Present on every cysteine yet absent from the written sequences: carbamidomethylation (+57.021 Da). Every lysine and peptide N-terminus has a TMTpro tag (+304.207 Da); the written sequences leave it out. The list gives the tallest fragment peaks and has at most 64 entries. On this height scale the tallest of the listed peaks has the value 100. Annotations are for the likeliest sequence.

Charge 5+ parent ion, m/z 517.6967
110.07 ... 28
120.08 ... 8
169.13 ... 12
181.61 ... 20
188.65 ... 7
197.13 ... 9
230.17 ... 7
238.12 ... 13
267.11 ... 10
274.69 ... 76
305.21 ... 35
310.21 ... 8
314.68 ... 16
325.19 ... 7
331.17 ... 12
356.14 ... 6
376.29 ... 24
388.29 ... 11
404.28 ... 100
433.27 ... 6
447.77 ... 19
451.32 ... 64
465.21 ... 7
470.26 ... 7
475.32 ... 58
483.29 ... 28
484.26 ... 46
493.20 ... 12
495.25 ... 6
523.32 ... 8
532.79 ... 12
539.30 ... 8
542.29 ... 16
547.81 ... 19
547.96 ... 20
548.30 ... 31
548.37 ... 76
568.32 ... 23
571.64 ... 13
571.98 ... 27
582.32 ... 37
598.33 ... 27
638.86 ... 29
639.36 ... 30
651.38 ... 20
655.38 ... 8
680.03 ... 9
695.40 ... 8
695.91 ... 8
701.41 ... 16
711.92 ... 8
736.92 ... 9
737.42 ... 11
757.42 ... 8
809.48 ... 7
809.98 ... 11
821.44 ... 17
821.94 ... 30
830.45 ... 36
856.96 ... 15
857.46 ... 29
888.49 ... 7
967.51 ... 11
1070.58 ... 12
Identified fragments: 451.32 is y1 +K, 548.37 is y2 +P, 274.69 is y2(2+), 547.81 is y7(2+), 598.33 is y8(2+) +T, 809.48 is y12(2+), 404.28 is b1 +V, 475.32 is b2 +A, 701.41 is b4 +PE, 830.45 is b5 +E, 967.51 is b6 +H, 484.26 is b6(2+), 532.79 is b7(2+) +P, 582.32 is b8(2+) +V, 638.86 is b9(2+) +L, 695.40 is b10(2+) +L, 821.44 is b12(2+) +TE(na), 856.96 is b13(2+) +A, 539.30 is y7-NH3(2+), 736.92 is b11-H2O(2+), 376.29 is a1, 169.13 is internal PV-CO, 197.13 is internal PV, 267.11 is internal EH, 310.21 is internal PVL, 325.19 is internal PLN, 356.14 is internal PEE, 493.20 is internal PEEH, 110.07 is H immonium, 305.21 is tag ion, 639.36 is b9(2+) iso1, 695.91 is b10(2+) iso1, 737.42 is b11-H2O(2+) iso1, 809.98 is y12(2+) iso1, 821.94 is b12(2+) iso1, 857.46 is b13(2+) iso1
ID: VAPEEHPVLLTEAPLNPK, carrying a sodium ion in place of a proton (+21.982 Da) at an undetermined site (prob. 90%)
Neutral mass: 2583.447 Da

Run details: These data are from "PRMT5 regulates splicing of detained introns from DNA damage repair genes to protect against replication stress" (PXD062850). Species sampled: Homo sapiens. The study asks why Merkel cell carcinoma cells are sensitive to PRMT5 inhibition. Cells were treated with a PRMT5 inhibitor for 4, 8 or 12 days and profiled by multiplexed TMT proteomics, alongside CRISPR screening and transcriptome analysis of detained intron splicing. Digest: trypsin. The spectra come from Orbitrap Eclipse, and fragmentation was by HCD.